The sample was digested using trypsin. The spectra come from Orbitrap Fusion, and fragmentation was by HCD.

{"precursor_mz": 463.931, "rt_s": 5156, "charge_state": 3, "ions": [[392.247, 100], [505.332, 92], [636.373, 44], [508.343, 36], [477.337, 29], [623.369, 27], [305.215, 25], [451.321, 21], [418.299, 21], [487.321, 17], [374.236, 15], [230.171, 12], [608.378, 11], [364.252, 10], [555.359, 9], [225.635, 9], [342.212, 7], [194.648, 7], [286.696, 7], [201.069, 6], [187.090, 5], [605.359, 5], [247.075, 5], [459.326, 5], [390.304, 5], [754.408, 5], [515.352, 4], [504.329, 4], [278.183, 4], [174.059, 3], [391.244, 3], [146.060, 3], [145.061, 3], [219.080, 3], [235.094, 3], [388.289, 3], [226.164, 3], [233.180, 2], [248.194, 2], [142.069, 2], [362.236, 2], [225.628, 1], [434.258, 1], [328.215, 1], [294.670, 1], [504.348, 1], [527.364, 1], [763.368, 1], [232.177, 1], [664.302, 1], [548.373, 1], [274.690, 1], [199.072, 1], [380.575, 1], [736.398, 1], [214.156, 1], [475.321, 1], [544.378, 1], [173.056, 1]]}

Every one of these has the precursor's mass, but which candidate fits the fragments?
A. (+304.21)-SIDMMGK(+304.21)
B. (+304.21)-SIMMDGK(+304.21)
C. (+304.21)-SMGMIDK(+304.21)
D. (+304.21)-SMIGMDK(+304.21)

Select B ((+304.21)-SIMMDGK(+304.21)).

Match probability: 0.98
Assignments:
- int DG-CO, 145.061
- int DG, 173.056
- int MD-CO, 219.080
- y1(2+), 226.164
- int MD, 247.075
- whole tag, 305.215
- a1, 364.252
- b1, 392.247
- y1, 451.321
- a2, 477.337
- b2-H2O, 487.321
- b2, 505.332
- y2, 508.343
- y3-H2O, 605.359
- a3, 608.378
- y3, 623.369
- b3, 636.373
- y4-H2O, 736.398
- y4, 754.408